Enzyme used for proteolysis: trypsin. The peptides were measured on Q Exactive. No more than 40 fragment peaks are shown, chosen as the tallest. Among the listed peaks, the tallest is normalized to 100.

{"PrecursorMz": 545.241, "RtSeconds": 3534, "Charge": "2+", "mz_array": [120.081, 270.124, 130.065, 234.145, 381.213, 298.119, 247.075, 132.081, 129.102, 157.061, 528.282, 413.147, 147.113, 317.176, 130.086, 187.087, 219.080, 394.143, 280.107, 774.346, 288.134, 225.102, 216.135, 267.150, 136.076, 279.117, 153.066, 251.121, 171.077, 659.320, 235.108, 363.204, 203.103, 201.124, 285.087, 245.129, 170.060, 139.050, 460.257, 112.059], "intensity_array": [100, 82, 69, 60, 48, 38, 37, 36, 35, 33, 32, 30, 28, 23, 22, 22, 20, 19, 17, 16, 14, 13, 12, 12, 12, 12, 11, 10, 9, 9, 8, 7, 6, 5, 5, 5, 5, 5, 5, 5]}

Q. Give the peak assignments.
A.
120.081 immonium F
129.102 y1-H2O+
130.086 y1-NH3+
147.113 y1+
216.135 y2-H2O+
219.080 internal-DM-CO
234.145 y2+
235.108 internal-FS
247.075 internal-DM
251.121 internal-MF-CO
279.117 internal-MF
288.134 a2+
298.119 b2-H2O+
363.204 y3-H2O+
381.213 y3+
394.143 internal-DMF
413.147 b3-H2O+
528.282 y4+
659.320 y5+
774.346 y6+

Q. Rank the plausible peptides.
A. EWDMFFSK, 99%